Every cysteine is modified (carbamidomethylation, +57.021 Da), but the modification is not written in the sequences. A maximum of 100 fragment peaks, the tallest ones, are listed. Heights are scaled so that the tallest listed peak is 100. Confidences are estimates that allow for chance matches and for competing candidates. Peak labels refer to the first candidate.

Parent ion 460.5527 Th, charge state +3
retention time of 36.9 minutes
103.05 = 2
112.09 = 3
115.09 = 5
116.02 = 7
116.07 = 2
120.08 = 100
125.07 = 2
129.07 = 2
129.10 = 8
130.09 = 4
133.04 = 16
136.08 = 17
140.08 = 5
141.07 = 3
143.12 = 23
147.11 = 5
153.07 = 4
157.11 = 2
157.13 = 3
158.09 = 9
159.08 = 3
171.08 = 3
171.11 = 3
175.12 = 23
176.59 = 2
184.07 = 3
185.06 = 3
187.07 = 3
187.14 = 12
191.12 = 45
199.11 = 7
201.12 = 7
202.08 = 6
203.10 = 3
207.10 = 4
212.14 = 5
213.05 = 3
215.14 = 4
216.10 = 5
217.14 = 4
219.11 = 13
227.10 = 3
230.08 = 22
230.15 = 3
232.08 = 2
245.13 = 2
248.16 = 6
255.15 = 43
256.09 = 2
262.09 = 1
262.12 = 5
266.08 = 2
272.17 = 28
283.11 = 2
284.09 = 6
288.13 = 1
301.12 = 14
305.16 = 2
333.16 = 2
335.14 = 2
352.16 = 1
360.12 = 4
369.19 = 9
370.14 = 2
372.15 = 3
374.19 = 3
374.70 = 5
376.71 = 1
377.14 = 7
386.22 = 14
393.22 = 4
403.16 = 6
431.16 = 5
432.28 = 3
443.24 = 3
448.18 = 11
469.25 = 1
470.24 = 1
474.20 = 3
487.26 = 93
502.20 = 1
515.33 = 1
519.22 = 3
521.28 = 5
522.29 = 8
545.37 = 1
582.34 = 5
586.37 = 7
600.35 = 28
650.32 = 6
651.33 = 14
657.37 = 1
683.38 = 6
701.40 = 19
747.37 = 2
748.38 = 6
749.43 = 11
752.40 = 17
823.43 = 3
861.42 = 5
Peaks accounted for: 175.12 = y1 +R, 272.17 = y2 +P, 386.22 = y3 +N, 487.26 = y4 +T, 600.35 = y5 +L, 701.40 = y6 +T, 861.42 = y7 +C, 219.11 = b2 +AF, 333.16 = b3 +N, 448.18 = b4 +D, 519.22 = b5 +A, 157.11 = y1-H2O, 158.09 = y1-NH3, 255.15 = y2-NH3, 369.19 = y3-NH3, 469.25 = y4-H2O, 470.24 = y4-NH3, 582.34 = y5-H2O, 683.38 = y6-H2O, 431.16 = b4-NH3, 502.20 = b5-NH3, 191.12 = a2, 305.16 = a3, 159.08 = int. DA-CO, 187.07 = int. DA, 187.14 = int. TL-CO, 202.08 = int. ND-CO, 215.14 = int. TL, 216.10 = int. TN, 230.08 = int. ND, 232.08 = int. AC, 262.09 = int. CT, 262.12 = int. FN, 301.12 = int. NDA, 377.14 = int. FND, 112.09 = immonium R-NH3, 120.08 = immonium F, 133.04 = immonium C(cam)
Peptide: AFNDACTLTNPR [almost certain]
Modifications: only the fixed ones
Elemental formula: C57H90N18O20S
Calculated mass: 1378.6299 Da
Explained intensity: 66%
Bond coverage: 10 of 11
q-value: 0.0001
Measured neutral mass: 1378.636 Da

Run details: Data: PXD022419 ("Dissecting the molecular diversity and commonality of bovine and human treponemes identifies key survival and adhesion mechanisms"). Proteolysis: trypsin. MS instrument: Q Exactive.